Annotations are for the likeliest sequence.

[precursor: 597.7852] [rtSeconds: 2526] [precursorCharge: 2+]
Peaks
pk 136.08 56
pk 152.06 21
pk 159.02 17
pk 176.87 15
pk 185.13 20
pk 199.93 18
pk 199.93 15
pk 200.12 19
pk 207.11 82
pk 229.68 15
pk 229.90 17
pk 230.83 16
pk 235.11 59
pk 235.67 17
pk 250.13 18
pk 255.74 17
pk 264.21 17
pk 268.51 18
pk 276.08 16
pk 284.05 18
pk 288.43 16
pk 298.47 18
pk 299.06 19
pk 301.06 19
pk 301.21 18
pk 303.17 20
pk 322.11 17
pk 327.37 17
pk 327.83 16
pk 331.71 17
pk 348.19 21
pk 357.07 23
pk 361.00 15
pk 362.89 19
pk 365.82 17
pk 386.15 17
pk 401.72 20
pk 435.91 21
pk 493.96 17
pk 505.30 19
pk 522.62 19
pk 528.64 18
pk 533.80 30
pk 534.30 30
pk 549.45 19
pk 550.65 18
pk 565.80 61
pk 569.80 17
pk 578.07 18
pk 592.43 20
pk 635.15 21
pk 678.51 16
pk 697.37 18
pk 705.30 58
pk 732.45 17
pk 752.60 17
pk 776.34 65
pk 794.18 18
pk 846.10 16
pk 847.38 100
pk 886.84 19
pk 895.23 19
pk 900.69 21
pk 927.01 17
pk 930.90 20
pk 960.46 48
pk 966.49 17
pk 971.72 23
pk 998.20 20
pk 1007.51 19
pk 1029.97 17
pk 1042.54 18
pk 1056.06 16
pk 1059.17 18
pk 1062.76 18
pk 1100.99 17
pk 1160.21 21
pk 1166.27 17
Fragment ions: 847.38 is y9; 207.11 is a2; 776.34 is y8; 235.11 is b2; 705.30 is y7; 136.08 is imm(Y); 960.46 is y10; 348.19 is b3
Possible identities:
  AYLAAGGDDVDK	probable, 90%
Elemental formula: C51H79N13O20; Mass error: -0.5 ppm; Backbone bonds with an ion: 4 of 11; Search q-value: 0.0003; From protein: Intraflagellar transport protein 172 (IFT172, Q5DM57); Residues: 997-1008

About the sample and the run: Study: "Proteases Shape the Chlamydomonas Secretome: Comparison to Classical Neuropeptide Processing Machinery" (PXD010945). Species sampled: Chlamydomonas reinhardtii. Recorded for this sample: material: soluble secretome of mating gametes; extract: SDS-PAGE gel slice, tryptic digest. Enzyme used for proteolysis: trypsin. Analysis was carried out on Orbitrap Fusion.